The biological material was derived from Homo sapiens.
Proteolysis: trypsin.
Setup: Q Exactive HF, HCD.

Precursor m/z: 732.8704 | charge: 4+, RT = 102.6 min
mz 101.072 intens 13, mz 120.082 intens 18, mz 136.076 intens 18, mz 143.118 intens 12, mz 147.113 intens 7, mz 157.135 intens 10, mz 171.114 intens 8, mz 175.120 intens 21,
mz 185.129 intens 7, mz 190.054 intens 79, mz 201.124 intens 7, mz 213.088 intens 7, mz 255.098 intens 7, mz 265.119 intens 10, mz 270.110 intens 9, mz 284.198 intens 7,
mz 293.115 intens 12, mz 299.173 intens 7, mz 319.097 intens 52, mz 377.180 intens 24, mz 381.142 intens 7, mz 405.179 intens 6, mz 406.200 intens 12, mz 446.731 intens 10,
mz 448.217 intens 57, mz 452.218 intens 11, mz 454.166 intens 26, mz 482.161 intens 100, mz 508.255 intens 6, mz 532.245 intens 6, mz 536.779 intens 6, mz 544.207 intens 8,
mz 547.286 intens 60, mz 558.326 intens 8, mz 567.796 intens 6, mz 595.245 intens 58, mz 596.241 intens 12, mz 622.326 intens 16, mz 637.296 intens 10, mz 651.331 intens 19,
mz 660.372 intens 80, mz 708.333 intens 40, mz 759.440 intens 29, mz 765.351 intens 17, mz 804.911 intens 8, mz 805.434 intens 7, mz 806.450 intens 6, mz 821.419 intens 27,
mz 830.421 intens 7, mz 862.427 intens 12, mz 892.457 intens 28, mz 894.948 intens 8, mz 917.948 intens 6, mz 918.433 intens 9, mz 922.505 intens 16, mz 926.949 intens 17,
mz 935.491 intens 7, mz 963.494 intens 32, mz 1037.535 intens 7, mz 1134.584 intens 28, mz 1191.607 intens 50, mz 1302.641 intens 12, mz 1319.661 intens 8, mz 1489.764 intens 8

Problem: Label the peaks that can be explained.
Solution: 147.113 [y1 +K]; 452.218 [y4 +SM[Oxidation]A]; 622.326 [y6 +GI]; 806.450 [y8 +AL]; 935.491 [y9 +E]; 536.779 [y10^2 +H]; 804.911 [y14^2]; 862.427 [y15^2 +D]; 926.949 [y16^2 +E]; 508.255 [b5]; 637.296 [b6 +E]; 708.333 [b7 +A]; 821.419 [b8 +L]; 892.457 [b9 +A]; 446.731 [b9^2]; 963.494 [b10 +A]; 201.124 [y2-NH3]; 558.326 [y6-CH4SO]; 830.421 [y15-CH4SO^2]; 894.948 [y16-CH4SO^2]; 917.948 [y16-H2O^2]; 918.433 [y16-NH3^2]; 1302.641 [b13-H2O]; 284.198 [int. LGI]; 405.179 [int. GISM[Oxidation]]; 120.082 [imm. F]

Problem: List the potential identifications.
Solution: AADHLEALAAIEDFFLEHEALGISM[Oxidation]AK
Confidence: 0.99

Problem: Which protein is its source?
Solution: Translation initiation factor eIF2B subunit epsilon (EIF2B5, Q13144), residues 639 to 665.

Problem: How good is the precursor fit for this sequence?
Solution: m/z calculated: 732.8667. Resulting error: +5.1 ppm.

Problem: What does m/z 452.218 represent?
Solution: At m/z 452.218 the ion is y4, which denotes the last 4 residues (SMAK), charge 1+.

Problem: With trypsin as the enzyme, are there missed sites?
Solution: It has none.